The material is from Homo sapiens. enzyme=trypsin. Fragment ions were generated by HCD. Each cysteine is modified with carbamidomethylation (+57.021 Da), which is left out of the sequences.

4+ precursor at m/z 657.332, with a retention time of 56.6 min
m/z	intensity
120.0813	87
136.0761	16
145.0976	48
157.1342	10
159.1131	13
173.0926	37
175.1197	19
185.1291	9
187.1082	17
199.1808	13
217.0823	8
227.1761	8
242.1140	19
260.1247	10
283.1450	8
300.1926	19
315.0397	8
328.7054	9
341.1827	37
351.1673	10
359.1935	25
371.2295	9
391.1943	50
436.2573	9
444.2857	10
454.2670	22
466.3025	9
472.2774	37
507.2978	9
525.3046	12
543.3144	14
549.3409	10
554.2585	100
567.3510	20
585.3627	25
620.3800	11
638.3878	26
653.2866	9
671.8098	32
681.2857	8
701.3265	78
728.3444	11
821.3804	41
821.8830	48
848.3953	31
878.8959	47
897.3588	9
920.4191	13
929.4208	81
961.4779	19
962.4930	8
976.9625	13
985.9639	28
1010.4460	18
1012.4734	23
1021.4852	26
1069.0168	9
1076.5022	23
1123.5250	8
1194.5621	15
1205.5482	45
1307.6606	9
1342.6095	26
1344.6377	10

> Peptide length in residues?
It contains 23 residues.

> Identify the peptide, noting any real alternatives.
TASVIIALTDGELHEDLFFYSER
Confidence: 99%
Could also be: none in contention

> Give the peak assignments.
imm. F at 120.0813, imm. Y at 136.0761, a2 at 145.0976, int IA-CO at 157.1342, int SV-CO at 159.1131, b2 at 173.0926, y1 at 175.1197, int IA at 185.1291, int SV at 187.1082, int II-CO at 199.1808, int TD at 217.0823, int II at 227.1761, b3-H2O at 242.1140, b3 at 260.1247, int SVI at 300.1926, b4-H2O at 341.1827, y5++ at 351.1673, b4 at 359.1935, int ASVI at 371.2295, y3 at 391.1943, a5 at 444.2857, b5-H2O at 454.2670, b5 at 472.2774, y4 at 554.2585, b6-H2O at 567.3510, b6 at 585.3627, b7-H2O at 638.3878, y10++ at 671.8098, y5 at 701.3265, y11++ at 728.3444, y13++ at 821.3804, y13++ iso1 at 821.8830, y6 at 848.3953, y14++ at 878.8959, y15-H2O++ at 920.4191, y15++ at 929.4208, y7 at 961.4779, y16-H2O++ at 976.9625, y16++ at 985.9639, y17-H2O++ at 1012.4734, y17++ at 1021.4852, y18-H2O++ at 1069.0168, y8 at 1076.5022, y9 at 1205.5482, y10 at 1342.6095

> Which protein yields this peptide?
Anthrax toxin receptor 1 (ANTXR1, Q9H6X2), residues 141 to 163.